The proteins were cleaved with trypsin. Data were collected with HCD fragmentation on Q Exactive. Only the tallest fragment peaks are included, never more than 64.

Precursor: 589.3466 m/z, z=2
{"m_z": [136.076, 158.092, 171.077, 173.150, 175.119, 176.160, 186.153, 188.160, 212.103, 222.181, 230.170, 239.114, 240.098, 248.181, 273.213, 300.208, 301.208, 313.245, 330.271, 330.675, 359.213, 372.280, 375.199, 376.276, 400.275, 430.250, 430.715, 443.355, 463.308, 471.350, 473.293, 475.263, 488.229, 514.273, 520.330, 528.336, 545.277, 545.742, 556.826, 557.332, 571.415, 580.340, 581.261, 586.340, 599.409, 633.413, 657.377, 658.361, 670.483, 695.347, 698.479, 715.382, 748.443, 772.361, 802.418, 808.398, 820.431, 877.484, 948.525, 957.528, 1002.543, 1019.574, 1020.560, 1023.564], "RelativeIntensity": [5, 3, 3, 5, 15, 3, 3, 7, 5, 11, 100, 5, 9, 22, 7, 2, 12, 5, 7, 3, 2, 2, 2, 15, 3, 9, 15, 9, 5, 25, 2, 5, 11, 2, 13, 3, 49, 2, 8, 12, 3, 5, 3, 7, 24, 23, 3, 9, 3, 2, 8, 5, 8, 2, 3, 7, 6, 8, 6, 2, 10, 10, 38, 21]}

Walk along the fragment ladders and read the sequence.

Neutral mass 1176.679 Da (precursor m/z 589.3466, 2+).

y series, reading in from the C-terminus, initial value water plus a proton (19.018):
y1 376.276: +357.258 = K(+229.16)
y2 463.308: +87.032 = S
y3 520.330: +57.022 = G
y4 633.413: +113.083 = L/I
y5 748.443: +115.030 = D
y6 877.484: +129.041 = E
Delta mass, final y ion to intact peptide (MH+): 300.20 = A with the terminal +229.16

b ions, from the N-terminus, starting at a proton (1.007):
b1 301.208: +300.201 = A with the terminal +229.16
b2 430.250: +129.042 = E
b3 545.277: +115.027 = D
b4 658.361: +113.084 = L/I
b5 715.382: +57.021 = G
b6 802.418: +87.036 = S
What is left from the last b ion to MH+ less water: 357.26 = K(+229.16)

The match is the peptide [TMT6plex]-AEDLGSK[TMT6plex]. Its calculated mass is 1176.676 Da. The ladders do not distinguish L from I.

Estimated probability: 99%
Identified fragments:
230.170 intact tag
273.213 a1
301.208 b1
376.276 y1
430.250 b2
463.308 y2
520.330 y3
545.277 b3
580.340 precursor-H2O^2+
633.413 y4
658.361 b4
715.382 b5
748.443 y5
802.418 b6
877.484 y6